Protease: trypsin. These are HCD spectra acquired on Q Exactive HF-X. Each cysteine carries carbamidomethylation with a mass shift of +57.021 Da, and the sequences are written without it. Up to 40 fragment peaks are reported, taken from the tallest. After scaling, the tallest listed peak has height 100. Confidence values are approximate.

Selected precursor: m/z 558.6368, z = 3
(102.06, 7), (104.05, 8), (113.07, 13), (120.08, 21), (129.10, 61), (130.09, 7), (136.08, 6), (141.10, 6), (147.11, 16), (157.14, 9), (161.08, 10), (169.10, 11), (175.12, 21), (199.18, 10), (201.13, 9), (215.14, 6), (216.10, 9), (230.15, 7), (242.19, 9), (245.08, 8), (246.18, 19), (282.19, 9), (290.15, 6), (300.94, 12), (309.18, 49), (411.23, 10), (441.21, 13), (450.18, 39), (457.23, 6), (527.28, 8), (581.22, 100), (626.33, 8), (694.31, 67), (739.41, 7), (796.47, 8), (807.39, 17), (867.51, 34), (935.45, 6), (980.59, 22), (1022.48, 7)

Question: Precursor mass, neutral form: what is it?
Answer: In daltons, 1672.889, from (m/z − 1.00728) × 3.

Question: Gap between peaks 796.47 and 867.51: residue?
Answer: Between the peaks lies a gap of 71.04, matching alanine (A), for which the residue mass is 71.04.

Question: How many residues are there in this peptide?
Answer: 15 residues.

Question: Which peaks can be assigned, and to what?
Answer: 175.12 -> y1, 290.15 -> y2, 450.18 -> y3, 581.22 -> y4, 694.31 -> y5, 807.39 -> y6, 935.45 -> y8, 1022.48 -> y9, 242.19 -> b2, 796.47 -> b8, 867.51 -> b9, 980.59 -> b10, 141.10 -> internal PA-CO, 169.10 -> internal PA, 216.10 -> internal SGA, 282.19 -> internal PAL, 411.23 -> internal PALE, 102.06 -> immonium E, 104.05 -> immonium M

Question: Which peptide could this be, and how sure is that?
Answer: IKPALESGALLMCDR (secure)

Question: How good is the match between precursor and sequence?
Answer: Using the theoretical m/z of 558.6286, one obtains an error of +14.6 ppm.

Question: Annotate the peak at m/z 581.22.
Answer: m/z 581.22 is y4: the last 4 residues (MCDR), charge 1+.

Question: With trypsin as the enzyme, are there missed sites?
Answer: No, none.

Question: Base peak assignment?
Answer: That peak, m/z 581.22, is y4: the last 4 residues (MCDR), charge 1+.